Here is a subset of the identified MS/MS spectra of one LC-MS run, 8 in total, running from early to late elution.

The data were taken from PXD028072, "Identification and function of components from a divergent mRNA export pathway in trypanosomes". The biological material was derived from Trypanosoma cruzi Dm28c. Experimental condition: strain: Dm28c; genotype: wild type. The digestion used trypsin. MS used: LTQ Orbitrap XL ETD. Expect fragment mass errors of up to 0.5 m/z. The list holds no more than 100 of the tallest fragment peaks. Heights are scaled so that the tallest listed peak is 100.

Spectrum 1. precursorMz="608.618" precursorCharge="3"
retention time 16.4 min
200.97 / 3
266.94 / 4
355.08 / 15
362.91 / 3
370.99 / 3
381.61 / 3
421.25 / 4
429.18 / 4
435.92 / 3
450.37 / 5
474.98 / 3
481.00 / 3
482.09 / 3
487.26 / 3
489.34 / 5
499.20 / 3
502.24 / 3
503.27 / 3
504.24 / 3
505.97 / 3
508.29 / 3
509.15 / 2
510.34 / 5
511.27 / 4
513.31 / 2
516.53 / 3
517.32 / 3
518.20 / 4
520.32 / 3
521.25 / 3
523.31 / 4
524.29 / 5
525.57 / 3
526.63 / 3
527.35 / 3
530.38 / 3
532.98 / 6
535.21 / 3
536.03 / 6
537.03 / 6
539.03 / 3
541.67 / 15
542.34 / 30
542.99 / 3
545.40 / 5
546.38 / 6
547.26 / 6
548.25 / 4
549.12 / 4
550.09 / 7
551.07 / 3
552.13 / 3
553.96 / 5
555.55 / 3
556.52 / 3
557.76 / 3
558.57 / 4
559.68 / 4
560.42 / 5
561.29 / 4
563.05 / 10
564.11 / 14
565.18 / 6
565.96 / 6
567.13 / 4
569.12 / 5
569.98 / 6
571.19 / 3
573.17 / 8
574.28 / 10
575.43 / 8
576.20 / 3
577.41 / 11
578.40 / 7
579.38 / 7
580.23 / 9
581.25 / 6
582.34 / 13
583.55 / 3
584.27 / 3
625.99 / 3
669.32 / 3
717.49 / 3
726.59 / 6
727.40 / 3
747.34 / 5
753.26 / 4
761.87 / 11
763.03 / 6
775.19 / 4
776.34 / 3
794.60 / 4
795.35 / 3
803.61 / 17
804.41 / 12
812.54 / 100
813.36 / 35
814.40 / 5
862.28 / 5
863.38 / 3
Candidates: {"TVTANSHNHSGANNGGSAK": "99%"}
Chemical formula: C71H114N28O29
Theoretical neutral mass: 1822.8306 Da
Bond coverage: 4 of 18
Fragment assignments: {"y17++": 812.54, "y17+++": 542.34, "y17-H2O++ or b17++": 803.61, "b4-H2O": 355.08, "y16++": 761.87, "b6": 574.28, "b12-H2O++": 580.23, "b5": 487.26}

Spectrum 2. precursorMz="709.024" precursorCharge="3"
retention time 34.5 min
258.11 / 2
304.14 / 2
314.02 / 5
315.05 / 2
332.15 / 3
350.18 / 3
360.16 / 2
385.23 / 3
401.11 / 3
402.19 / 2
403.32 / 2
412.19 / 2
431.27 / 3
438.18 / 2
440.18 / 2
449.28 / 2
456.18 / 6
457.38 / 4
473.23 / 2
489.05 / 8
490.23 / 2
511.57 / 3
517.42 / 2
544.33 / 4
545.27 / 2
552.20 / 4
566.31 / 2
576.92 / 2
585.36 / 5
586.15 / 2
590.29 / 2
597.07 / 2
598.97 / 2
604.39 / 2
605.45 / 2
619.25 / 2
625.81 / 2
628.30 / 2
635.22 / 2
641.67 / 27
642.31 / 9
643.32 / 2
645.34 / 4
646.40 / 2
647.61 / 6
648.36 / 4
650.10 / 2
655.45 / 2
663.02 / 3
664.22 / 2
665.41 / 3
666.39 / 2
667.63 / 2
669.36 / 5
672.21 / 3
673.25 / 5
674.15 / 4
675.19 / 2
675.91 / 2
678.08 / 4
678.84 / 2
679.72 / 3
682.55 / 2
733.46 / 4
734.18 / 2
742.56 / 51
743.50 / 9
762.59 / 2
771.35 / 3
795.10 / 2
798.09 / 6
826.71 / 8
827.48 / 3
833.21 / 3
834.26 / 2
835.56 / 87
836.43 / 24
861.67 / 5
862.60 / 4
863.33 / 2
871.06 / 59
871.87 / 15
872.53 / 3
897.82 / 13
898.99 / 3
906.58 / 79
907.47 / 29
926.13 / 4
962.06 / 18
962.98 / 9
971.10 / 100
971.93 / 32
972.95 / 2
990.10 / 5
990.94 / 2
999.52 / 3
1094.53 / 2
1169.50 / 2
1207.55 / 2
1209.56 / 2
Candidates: {"ALEAAWANEEEHEKEIKK": "99%"}
Chemical formula: C93H145N25O32
Theoretical neutral mass: 2124.0487 Da
Bond coverage: 9 of 17
Fragment assignments: {"y16++": 971.10, "y13++": 835.56, "y15++": 906.58, "y14++": 871.06, "y12++": 742.56, "y16-H2O+++ or y10-NH3++": 641.67, "y16-H2O++": 962.06, "y15-H2O++ or y15-NH3++": 897.82, "b6": 642.31, "y9++": 585.36, "b17++": 990.10, "b3": 314.02, "y5": 645.34, "b4": 385.23, "y4": 517.42, "b6 13C": 643.32, "b5-H2O": 438.18, "y5 13C": 646.40}

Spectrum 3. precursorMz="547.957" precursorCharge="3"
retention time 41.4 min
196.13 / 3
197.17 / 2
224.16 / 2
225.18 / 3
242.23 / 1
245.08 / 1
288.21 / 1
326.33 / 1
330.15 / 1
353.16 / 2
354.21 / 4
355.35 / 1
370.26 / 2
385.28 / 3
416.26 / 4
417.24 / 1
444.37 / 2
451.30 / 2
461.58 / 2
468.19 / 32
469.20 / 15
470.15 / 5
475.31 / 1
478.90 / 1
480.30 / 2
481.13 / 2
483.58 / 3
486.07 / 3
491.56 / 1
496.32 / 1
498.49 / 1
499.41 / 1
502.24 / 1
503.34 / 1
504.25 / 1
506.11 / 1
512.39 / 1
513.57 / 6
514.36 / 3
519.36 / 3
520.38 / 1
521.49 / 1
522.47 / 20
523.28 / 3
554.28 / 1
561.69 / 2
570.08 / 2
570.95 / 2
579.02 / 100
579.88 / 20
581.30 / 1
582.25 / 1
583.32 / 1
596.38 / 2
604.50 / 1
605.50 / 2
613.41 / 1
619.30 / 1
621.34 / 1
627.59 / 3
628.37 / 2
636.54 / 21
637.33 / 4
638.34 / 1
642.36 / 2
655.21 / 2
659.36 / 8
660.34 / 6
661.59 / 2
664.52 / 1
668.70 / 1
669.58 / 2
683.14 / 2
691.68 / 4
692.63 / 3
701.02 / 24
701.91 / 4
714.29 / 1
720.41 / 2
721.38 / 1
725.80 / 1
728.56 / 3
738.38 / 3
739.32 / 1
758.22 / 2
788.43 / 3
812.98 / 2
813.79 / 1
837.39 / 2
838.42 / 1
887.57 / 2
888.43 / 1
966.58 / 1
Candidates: {"QLEDLRVENEQLR": "99%"}
Chemical formula: C68H116N22O25
Theoretical neutral mass: 1640.8482 Da
Bond coverage: 8 of 12
Fragment assignments: {"y9++": 579.02, "b4-H2O": 468.19, "y11++": 701.02, "y10++": 636.54, "y8++": 522.47, "y5": 659.36, "b3-NH3": 354.21, "y3": 416.26, "b4": 486.07, "b2-NH3": 225.18, "y6": 788.43, "b2-H2O": 224.16, "y7++": 444.37, "y7": 887.57, "b3-H2O": 353.16, "y3 13C": 417.24, "b3-NH3 13C": 355.35, "y7 13C": 888.43}

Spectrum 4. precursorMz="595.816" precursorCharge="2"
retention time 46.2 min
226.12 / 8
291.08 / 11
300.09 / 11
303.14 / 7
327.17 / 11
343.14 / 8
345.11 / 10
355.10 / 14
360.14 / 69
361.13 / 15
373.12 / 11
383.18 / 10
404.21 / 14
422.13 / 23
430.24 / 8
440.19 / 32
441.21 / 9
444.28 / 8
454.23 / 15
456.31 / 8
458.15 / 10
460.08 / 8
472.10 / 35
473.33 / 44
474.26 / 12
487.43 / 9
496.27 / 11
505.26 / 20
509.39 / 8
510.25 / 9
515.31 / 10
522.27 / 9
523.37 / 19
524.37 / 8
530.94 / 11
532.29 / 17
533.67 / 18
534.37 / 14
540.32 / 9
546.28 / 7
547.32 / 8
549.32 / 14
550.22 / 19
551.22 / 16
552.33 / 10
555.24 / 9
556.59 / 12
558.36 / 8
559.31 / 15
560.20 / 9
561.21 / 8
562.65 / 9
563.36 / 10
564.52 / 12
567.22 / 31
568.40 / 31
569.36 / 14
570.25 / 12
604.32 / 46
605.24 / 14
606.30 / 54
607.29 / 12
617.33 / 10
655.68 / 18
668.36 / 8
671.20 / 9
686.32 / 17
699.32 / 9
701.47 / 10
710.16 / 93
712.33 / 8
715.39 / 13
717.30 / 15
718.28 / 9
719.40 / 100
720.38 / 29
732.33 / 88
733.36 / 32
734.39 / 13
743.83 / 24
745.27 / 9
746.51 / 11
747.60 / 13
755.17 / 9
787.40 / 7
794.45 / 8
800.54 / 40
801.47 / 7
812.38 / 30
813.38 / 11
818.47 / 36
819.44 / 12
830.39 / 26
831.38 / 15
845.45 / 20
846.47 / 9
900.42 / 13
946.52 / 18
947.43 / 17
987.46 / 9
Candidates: {"GDAEVLTTLSGK": "99%"}
Chemical formula: C50H87N13O20
Theoretical neutral mass: 1189.6190 Da
Bond coverage: 7 of 11
Fragment assignments: {"y7": 719.40, "y7++": 360.14, "y6": 606.30, "y8": 818.47, "b5": 472.10, "b6-H2O or y11++": 567.22, "y7 13C": 720.38, "y5": 505.26, "b7": 686.32, "b5-H2O": 454.23, "y4": 404.21, "b4-H2O": 355.10, "b9": 900.42, "y8 13C": 819.44, "y6 13C": 607.29, "b4": 373.12, "y3": 291.08, "a4": 345.11, "b10": 987.46, "b3-H2O": 226.12, "y11-H2O++": 558.36, "b8": 787.40}

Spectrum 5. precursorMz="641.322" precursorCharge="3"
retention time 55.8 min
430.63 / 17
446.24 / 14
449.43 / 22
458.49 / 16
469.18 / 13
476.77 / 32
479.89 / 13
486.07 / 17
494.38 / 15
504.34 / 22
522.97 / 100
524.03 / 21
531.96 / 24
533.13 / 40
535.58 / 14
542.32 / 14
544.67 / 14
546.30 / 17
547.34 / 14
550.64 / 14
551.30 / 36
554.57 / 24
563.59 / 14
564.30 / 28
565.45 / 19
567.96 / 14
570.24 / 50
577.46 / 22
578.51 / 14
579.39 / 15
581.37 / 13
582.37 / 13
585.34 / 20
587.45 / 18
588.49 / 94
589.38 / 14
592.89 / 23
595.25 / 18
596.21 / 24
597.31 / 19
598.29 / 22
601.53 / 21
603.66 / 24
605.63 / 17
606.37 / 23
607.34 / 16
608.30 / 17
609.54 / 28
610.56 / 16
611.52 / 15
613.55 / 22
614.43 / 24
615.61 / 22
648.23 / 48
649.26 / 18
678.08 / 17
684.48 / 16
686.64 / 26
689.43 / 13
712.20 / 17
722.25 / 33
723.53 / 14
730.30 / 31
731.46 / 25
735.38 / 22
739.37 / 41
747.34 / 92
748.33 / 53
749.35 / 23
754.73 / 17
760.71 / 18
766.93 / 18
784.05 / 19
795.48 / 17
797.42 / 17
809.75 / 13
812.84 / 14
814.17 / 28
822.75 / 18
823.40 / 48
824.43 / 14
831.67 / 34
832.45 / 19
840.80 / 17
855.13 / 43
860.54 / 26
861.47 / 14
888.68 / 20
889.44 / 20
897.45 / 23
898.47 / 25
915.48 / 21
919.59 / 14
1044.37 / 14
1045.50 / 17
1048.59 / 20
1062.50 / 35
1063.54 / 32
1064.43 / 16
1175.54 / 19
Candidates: {"IEENNTLTFIVDSNANK": "99%"}
Chemical formula: C82H132N22O31
Theoretical neutral mass: 1920.9429 Da
Bond coverage: 9 of 16
Fragment assignments: {"b9-H2O++": 522.97, "b10++": 588.49, "y7": 747.34, "y7 13C": 748.33, "y6": 648.23, "y5": 533.13, "b9": 1062.50, "b15++": 831.67, "y8": 860.54, "b9++": 531.96, "y9++": 504.34, "b8": 915.48, "b16++": 888.68, "b10": 1175.54, "y6 13C": 649.26, "b4": 486.07, "y4": 446.24, "y8 13C": 861.47}

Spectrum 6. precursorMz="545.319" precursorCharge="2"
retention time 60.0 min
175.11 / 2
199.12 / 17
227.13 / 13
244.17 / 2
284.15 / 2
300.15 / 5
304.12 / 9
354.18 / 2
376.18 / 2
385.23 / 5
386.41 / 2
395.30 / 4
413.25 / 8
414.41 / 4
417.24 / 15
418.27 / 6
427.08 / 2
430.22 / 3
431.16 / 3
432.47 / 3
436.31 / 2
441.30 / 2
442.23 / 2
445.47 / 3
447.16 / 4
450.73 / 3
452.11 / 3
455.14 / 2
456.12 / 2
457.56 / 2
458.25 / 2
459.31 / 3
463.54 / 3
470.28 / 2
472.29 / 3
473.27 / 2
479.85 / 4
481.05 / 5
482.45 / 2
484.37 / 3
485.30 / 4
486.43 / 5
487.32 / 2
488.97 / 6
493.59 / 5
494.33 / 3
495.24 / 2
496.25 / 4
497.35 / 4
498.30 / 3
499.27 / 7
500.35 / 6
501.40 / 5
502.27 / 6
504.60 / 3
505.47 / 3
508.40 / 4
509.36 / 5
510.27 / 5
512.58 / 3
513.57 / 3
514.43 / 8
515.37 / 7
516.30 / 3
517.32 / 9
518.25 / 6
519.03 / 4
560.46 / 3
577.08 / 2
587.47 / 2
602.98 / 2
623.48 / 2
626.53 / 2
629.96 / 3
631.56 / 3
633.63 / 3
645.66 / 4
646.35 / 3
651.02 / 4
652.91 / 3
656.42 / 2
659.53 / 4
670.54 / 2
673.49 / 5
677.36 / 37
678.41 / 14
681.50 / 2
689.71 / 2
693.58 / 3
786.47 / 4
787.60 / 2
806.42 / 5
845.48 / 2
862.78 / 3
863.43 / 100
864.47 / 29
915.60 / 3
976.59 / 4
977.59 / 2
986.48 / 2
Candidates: {"LLGEFLIER": "99%"}
Chemical formula: C51H84N12O14
Theoretical neutral mass: 1088.6230 Da
Bond coverage: 7 of 8
Fragment assignments: {"y7": 863.43, "y5": 677.36, "y7 13C": 864.47, "a2": 199.12, "y3": 417.24, "y5 13C": 678.41, "b2": 227.13, "y2": 304.12, "b4": 413.25, "y3 13C": 418.27, "y6": 806.42, "b7": 786.47, "y8": 976.59, "y8 13C": 977.59, "b3": 284.15, "y7-H2O": 845.48, "b7 13C": 787.60, "y1": 175.11}

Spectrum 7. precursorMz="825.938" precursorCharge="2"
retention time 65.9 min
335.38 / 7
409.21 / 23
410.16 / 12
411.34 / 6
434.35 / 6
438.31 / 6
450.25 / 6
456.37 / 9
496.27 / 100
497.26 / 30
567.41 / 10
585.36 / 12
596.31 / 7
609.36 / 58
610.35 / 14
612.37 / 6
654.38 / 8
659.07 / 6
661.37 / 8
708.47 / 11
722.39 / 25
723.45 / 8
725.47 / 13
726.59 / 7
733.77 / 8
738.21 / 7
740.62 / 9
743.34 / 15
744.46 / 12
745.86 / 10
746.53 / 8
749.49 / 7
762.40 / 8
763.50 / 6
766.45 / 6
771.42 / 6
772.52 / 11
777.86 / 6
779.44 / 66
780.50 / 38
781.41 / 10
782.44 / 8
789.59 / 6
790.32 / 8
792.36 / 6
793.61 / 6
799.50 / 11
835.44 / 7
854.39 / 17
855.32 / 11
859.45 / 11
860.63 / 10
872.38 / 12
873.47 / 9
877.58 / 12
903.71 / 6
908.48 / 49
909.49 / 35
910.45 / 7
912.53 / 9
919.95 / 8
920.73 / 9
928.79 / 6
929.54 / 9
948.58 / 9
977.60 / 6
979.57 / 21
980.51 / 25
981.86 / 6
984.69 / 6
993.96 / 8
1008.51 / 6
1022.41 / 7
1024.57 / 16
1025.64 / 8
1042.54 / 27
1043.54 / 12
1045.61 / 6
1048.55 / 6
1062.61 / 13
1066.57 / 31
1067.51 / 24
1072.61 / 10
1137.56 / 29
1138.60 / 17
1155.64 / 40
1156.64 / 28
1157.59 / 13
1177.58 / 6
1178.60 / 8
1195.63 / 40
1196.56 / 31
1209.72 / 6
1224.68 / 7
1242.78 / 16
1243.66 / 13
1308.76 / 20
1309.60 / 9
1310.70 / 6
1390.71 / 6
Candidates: {"GTALIESAEGLISFSR": "99%"}
Chemical formula: C72H119N19O25
Theoretical neutral mass: 1649.8625 Da
Bond coverage: 10 of 15
Fragment assignments: {"y4": 496.27, "y7": 779.44, "y5": 609.36, "y8": 908.48, "y11": 1195.63, "b12": 1155.64, "y7 13C": 780.50, "y8 13C": 909.49, "y11 13C": 1196.56, "y10": 1066.57, "y4 13C": 497.26, "b12-H2O": 1137.56, "b12 13C": 1156.64, "b11": 1042.54, "y6": 722.39, "y10 13C": 1067.51, "y3": 409.21, "y9": 979.57, "y12": 1308.76, "b9-H2O": 854.39, "b12-H2O 13C": 1138.60, "b13": 1242.78, "b11-H2O": 1024.57, "b8": 743.34, "y5 13C": 610.35, "b8-H2O": 725.47, "b13 13C": 1243.66, "b6": 585.36, "b9": 872.38, "b11 13C": 1043.54, "b9-H2O 13C": 855.32, "b6-H2O": 567.41, "y12 13C": 1309.60, "b10": 929.54, "b5": 456.37, "b11-H2O 13C": 1025.64, "y6 13C": 723.45, "b7-H2O": 654.38, "y11-NH3": 1178.60, "y7-NH3": 762.40, "b8-H2O 13C": 726.59, "b13-H2O": 1224.68, "y11-H2O": 1177.58, "b5-H2O": 438.31, "y10-H2O": 1048.55}

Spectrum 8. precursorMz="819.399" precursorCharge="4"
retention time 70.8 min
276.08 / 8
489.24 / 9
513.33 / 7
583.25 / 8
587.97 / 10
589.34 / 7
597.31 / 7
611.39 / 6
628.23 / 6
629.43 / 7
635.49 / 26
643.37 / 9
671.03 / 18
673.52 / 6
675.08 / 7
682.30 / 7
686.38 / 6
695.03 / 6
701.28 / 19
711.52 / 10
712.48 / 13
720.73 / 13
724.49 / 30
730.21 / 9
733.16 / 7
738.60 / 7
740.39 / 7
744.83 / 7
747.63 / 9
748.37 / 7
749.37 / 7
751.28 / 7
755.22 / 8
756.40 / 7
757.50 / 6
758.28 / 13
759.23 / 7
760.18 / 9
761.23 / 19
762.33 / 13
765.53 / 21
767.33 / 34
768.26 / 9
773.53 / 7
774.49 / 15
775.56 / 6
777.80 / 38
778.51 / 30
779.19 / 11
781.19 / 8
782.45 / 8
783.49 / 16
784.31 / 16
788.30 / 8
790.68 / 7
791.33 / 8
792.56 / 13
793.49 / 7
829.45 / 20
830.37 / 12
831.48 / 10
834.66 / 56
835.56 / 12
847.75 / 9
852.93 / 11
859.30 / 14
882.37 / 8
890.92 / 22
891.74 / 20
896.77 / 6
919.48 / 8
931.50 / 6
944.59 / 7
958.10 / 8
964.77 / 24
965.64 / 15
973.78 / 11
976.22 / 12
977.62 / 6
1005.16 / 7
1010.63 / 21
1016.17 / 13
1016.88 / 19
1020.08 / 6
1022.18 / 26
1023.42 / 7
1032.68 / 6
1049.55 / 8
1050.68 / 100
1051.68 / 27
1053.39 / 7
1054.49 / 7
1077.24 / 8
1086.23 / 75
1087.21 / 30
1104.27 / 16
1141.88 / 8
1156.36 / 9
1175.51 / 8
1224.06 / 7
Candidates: {"VEEDDLQFQAGDM(ox)ILDVAGYSLHSLSHLR": "99%"}
Chemical formula: C142H220N38O49S
Theoretical neutral mass: 3273.5612 Da
Bond coverage: 13 of 28
Fragment assignments: {"y19++": 1050.68, "y20++": 1086.23, "y15++": 834.66, "y14++": 777.80, "y21+++": 767.33, "y20+++": 724.49, "y18++": 1022.18, "y11++": 635.49, "y17++": 964.77, "b7": 829.45, "b6": 701.28, "y12++": 671.03, "y6": 712.48, "b7 13C": 830.37, "b8": 976.22, "b10": 1175.51, "y9": 1049.55, "y8-H2O": 944.59}